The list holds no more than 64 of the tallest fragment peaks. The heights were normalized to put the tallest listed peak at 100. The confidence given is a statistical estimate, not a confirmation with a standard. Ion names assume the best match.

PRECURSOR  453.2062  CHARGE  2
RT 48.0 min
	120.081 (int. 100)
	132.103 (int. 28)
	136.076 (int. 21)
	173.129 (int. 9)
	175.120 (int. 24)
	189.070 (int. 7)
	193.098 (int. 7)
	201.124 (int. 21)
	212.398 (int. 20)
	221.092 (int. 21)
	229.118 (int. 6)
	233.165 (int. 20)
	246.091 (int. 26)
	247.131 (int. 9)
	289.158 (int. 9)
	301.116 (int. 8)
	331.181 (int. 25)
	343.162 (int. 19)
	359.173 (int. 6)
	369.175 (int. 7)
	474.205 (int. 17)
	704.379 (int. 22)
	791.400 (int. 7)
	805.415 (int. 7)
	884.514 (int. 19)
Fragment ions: y1 (132.103); b2 (189.070); y2-H2O (229.118); b3 (246.091); y2 (247.131); int DAN (301.116); a4 (331.181); y3-H2O (343.162); b4 (359.173); b5 (474.205)
Sequence: MGGLDANDI
Conf.: very strong
Elemental formula: C36H60N10O15S | Calculated mass: 904.3960 Da | Precursor mass error: +2.0 ppm | Bonds covered: 6 of 8 | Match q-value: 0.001 | Protein match: EVE domain-containing protein (BruAb1_1868, Q57B04) | Protein positions: 134-142 | Species: Brucella abortus | Precursor neutral mass: 904.398 Da | Residues whose order the peaks leave open: M1-G2, A6-N7

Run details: Biological source: Brucella abortus. Experimental condition: strain: 104-M; material: cells. Protein cleavage by trypsin. Mass spectrometer: Q Exactive.